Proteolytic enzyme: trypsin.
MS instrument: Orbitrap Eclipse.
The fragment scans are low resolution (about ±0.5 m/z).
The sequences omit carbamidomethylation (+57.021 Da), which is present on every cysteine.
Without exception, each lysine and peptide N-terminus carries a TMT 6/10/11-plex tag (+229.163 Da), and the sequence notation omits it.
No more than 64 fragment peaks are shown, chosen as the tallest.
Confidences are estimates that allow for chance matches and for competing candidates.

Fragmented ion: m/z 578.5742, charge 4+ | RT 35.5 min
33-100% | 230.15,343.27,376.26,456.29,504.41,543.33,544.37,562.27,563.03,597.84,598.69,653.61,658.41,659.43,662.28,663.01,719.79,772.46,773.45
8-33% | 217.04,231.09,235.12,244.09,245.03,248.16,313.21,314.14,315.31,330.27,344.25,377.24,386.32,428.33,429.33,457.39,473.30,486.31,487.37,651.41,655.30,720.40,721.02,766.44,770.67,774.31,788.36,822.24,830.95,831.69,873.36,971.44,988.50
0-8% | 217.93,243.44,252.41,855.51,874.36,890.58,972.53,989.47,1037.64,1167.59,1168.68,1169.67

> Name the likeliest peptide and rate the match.
LLSDNTDEAKDFQK (confidence 99%)

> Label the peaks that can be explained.
376.26 y1, 504.41 y2, 651.41 y3, 766.44 y4, 597.84 y6++, 662.28 y7++, 719.79 y8++, 770.67 y9++, 343.27 b1, 456.29 b2, 543.33 b3, 658.41 b4, 772.46 b5, 873.36 b6, 988.50 b7, 830.95 b11++, 486.31 y2-H2O, 855.51 b6-H2O, 315.31 a1, 428.33 a2, 377.24 y1 M+1, 457.39 b2 M+1, 659.43 b4 M+1, 874.36 b6 M+1, 989.47 b7 M+1

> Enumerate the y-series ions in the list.
y1, y2, y3, y4, y6, y7, y8 and y9.

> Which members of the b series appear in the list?
b1, b2, b3, b4, b5, b6, b7 and b11.

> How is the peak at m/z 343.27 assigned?
For m/z 343.27, the assignment is b1: the first residue (L), charge 1+.

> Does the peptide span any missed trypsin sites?
n = 1; after K10.